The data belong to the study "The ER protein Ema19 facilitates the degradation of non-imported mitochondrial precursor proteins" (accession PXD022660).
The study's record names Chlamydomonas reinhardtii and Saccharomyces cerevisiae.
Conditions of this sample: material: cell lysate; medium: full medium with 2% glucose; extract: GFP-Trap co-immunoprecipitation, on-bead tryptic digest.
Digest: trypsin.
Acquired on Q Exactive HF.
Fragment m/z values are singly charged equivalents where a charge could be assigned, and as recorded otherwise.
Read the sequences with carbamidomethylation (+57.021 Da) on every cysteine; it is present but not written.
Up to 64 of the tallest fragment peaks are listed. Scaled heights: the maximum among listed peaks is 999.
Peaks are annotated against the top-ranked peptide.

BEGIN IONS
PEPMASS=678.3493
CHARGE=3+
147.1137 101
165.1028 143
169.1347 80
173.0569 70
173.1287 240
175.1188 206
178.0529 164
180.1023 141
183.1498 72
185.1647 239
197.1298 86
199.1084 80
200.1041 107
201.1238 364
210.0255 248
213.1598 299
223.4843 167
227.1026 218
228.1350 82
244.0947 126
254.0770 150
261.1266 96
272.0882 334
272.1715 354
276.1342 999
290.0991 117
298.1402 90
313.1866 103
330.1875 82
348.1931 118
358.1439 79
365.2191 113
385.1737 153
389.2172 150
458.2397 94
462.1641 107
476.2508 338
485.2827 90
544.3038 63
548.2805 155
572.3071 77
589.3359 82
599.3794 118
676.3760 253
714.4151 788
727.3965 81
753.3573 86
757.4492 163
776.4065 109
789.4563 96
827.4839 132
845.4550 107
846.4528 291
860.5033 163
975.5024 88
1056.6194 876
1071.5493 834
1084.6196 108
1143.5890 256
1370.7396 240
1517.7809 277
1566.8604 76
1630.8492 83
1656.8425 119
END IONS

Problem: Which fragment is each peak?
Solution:
- 175.12: y1
- 272.17: y2
- 548.28: y4
- 676.38: y5
- 789.46: y6
- 860.50: y7
- 1056.62: y9
- 1370.74: y12
- 1517.78: y13
- 1630.85: y14
- 290.10: b3
- 1566.86: y14-CH4SO
- 272.09: b3-H2O
- 385.17: b4-H2O
- 462.16: M(ox)ANE internal

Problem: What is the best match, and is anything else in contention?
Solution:
1) DSSIIM(ox)ANEPVAIKFEPR: very strong, 99%

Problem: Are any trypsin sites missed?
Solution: 1, C-terminal to K14.